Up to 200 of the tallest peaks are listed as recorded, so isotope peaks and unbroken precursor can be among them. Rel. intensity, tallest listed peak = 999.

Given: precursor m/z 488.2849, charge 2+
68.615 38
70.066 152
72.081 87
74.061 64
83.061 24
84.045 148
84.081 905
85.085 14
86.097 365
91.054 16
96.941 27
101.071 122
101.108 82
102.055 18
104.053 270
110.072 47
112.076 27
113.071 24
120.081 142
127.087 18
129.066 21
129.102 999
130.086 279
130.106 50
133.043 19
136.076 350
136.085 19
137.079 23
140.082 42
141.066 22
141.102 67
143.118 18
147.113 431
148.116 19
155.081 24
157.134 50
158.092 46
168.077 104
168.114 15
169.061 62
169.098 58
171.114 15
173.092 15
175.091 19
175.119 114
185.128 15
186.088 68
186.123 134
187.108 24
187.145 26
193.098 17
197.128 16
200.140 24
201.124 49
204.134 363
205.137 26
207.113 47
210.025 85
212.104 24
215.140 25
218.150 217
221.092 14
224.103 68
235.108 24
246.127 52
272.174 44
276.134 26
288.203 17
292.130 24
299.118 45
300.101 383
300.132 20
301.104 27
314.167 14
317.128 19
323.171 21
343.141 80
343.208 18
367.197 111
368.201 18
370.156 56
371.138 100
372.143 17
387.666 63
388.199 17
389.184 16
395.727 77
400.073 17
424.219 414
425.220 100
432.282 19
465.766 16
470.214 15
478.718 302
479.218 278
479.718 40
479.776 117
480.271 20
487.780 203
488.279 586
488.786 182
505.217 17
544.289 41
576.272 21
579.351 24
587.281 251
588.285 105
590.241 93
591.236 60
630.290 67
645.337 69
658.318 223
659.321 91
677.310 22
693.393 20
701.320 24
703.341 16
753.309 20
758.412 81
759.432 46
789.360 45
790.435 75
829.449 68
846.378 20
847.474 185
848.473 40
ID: KGPNFTIAK
Probability correct: 99%
Elemental formula: C45H74N12O12
Precursor mass error: +0.3 ppm
Bond coverage: 8 of 8
Residues whose order the peaks leave open: none
Explained peaks:
m/z 70.066: imm(P)
m/z 74.061: imm(T)
m/z 84.081: imm(K-NH3)
m/z 85.085: imm(K-NH3) M+1
m/z 86.097: imm(L/I)
m/z 101.108: a_1
m/z 120.081: imm(F)
m/z 129.102: y_1-H2O
m/z 130.086: y_1-NH3
m/z 130.106: y_1-H2O M+1
m/z 147.113: y_1
m/z 148.116: y_1 M+1
m/z 168.114: b_2-H2O
m/z 169.098: b_2-NH3
m/z 186.123: b_2
m/z 200.140: y_2-H2O
m/z 201.124: y_2-NH3
m/z 218.150: y_2
m/z 314.167: b_6-H2O++
m/z 323.171: b_6++
m/z 395.727: y_7++
m/z 432.282: y_4
m/z 479.776: parent-NH3++
m/z 544.289: b_5
m/z 579.351: y_5
m/z 645.337: b_6
m/z 693.393: y_6
m/z 758.412: b_7
m/z 829.449: b_8
m/z 847.474: y_8
m/z 848.473: y_8 M+1
Probable co-eluting peptide: QGMAYGYGK, charge 2, m/z 487.72; its peaks: b_2 186.088, y_2 204.134, b_3 317.128, y_3 367.197, y_4 424.219, y_5 587.281, y_6 658.318, y_7 789.360, y_8 846.378

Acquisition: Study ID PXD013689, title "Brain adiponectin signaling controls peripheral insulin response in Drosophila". Material from Drosophila melanogaster was analysed. Experimental condition: material: whole larvae lysate; extract: anti-Myc immunoprecipitation. Digestion was done with trypsin. Instrument used: Q Exactive.